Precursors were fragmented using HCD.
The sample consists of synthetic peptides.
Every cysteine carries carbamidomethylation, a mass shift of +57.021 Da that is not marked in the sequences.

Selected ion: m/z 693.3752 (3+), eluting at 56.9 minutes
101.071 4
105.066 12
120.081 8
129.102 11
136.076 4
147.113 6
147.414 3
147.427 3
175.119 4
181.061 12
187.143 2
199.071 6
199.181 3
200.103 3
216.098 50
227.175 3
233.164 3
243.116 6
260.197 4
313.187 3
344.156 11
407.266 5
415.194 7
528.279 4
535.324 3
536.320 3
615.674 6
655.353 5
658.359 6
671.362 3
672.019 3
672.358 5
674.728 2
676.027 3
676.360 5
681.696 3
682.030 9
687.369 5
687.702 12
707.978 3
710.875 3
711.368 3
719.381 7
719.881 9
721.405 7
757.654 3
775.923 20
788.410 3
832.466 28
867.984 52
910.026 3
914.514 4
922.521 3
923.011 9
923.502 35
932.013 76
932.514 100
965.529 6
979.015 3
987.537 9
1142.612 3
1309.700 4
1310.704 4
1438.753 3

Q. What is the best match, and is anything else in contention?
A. SQQALLQSEKMLWQFLK - almost certain

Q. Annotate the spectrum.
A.
101.071 imm. Q
120.081 imm. F
129.102 y1-H2O
147.113 y1
199.071 b2-NH3
199.181 internal-LL-CO
200.103 internal-QA
216.098 b2
227.175 internal-LL
260.197 y2
313.187 internal-QAL
344.156 b3
407.266 y3
415.194 b4
528.279 b5
535.324 y4
655.353 y10 2+
687.369 prec-H2O 3+
687.702 prec-NH3 3+
710.875 y11-NH3 2+
719.381 y11 2+
719.881 y11 2+ iso1
721.405 y5
775.923 y12 2+
832.466 y13 2+
867.984 y14 2+
923.011 y15-H2O 2+
923.502 y15-NH3 2+
932.013 y15 2+
932.514 y15 2+ iso1
965.529 y7
987.537 y16-NH3 2+
1309.700 y10
1310.704 y10 iso1

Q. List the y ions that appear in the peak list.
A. y1, y2, y3, y4, y5, y7, y10, y11, y12, y13, y14 and y15.

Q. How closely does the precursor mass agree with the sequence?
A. Calc. m/z 693.3750, error +0.4 ppm.

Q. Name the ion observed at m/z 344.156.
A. Assignment for m/z 344.156: b3, i.e. the first 3 residues (SQQ), charge 1+.

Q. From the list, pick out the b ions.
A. b2, b3, b4 and b5.